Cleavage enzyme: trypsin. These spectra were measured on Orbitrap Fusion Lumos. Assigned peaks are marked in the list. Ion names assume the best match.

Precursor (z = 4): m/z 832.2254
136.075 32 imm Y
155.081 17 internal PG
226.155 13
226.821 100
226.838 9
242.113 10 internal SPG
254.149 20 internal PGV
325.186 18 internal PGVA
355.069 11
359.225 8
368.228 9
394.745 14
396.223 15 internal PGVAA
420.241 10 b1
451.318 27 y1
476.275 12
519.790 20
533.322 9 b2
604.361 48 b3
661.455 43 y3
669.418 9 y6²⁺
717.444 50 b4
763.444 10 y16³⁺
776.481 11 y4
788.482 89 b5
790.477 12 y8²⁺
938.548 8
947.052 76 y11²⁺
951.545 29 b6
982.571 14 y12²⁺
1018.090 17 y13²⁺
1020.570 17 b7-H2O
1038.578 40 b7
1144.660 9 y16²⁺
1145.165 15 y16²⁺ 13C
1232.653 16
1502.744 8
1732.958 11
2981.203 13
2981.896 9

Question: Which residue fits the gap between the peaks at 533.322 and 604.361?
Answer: The separation is 71.039, consistent with alanine (A) at residue mass 71.037.

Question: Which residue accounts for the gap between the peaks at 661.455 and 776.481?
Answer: The residue mass of aspartate (D) is 115.027, which matches the gap of 115.026.

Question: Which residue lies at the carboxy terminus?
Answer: K, lysine.

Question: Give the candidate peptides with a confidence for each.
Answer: [TMTpro]-DLALAYSPGVAAPCLEIEK[TMTpro]DPLK[TMTpro]
ID confidence: 99%

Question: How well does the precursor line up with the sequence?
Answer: Calc. m/z 832.2279, error -3.0 ppm.

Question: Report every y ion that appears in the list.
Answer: y1, y3, y4, y6, y8, y11, y12, y13 and y16.

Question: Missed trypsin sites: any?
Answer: 1 found, after K19.